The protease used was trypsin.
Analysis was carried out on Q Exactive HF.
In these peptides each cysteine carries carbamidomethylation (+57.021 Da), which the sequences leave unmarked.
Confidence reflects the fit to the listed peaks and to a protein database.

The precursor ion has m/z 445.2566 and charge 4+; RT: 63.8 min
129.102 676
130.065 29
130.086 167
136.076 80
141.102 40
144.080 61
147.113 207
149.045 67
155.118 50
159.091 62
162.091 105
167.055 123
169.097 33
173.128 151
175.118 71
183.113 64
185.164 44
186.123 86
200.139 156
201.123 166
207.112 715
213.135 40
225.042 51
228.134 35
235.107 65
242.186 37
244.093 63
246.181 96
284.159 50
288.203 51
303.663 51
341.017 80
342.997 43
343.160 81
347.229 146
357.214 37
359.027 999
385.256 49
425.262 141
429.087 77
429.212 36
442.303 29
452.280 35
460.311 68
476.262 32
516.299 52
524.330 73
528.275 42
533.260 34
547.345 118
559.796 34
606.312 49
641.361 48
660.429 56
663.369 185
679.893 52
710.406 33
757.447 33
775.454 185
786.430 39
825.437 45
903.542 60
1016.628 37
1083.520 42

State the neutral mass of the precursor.
Neutral mass: 1776.997 Da; formula: (m/z − 1.00728) × 4.

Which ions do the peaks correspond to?
147.113 [y(1) +K]; 246.181 [y(2) +V]; 347.229 [y(3) +T]; 460.311 [y(4) +L]; 547.345 [y(5) +S]; 660.429 [y(6) +I]; 775.454 [y(7) +D]; 903.542 [y(8) +K]; 452.280 [y(8)^2]; 1016.628 [y(9) +L]; 679.893 [y(12)^2 +NEV]; 235.107 [b(2) +SF]; 559.796 [b(10)^2]; 129.102 [y(1)-H2O]; 130.086 [y(1)-NH3]; 442.303 [y(4)-H2O]; 757.447 [y(7)-H2O]; 207.112 [a(2)]; 343.160 [NEV internal]; 357.214 [LKD internal]

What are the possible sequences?
SFGKNEVLKDISLTVK (99%)
Likely also present: NLNDLKEEDWVHIR, 4+, precursor 445.98. Ions: 175.118 [y(1)]; 228.134 [b(2)]; 288.203 [y(2)]; 425.262 [y(3)]; 524.330 [y(4)]; 710.406 [y(5)]; 825.437 [y(6)]; 1083.520 [y(8)]